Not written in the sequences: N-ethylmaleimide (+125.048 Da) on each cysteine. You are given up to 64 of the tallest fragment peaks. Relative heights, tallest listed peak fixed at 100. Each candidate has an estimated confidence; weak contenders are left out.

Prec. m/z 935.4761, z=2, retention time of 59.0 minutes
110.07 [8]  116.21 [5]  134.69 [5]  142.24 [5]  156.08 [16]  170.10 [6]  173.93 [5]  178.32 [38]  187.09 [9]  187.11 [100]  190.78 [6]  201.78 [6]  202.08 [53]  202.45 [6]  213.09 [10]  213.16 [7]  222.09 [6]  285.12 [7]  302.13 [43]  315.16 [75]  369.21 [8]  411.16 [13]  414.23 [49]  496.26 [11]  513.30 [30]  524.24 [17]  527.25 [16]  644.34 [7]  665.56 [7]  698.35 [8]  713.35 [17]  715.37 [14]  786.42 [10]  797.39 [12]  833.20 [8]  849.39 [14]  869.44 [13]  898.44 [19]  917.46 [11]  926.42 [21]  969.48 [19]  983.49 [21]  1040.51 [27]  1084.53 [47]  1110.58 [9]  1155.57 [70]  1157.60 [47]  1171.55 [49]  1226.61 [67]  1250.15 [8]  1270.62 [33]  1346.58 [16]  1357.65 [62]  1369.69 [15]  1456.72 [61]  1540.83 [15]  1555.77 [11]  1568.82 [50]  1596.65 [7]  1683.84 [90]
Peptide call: SNIVVMAATNRPNSIDPA [high, 99%]
Theoretical neutral mass: 1868.9414 Da
Error: -2.0 ppm
Matched intensity: 69%
Bonds covered: 12 of 17
Specificity: one end was not made by the enzyme
Order not fixed by the main ion series: S1-N2, P12-I15, P17-A18
Interpreted peaks: y2 187.11, y3 302.13, y7 713.35, y8 869.44, y9 983.49, y10 1084.53, y11 1155.57, y12 1226.61, y13 1357.65, y14 1456.72, y15 1555.77, b2 202.08, b3 315.16, b4 414.23, b5 513.30, b6 644.34, b7 715.37, b8 786.42, b11 1157.60, b15 1568.82, b16 1683.84, b7-17 698.35, a15 1540.83, int. DP 213.09, int. IV 213.16, int. PNSID 527.25

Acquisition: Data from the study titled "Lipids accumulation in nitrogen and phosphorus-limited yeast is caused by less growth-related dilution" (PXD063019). Organisms in this study: Yarrowia lipolytica and Rhodotorula toruloides. The sample: strain: IFO0880; material: cells; method: label-free data-dependent acquisition, Orbitrap Fusion Lumos. Digested with trypsin. Precursor fragmentation: HCD.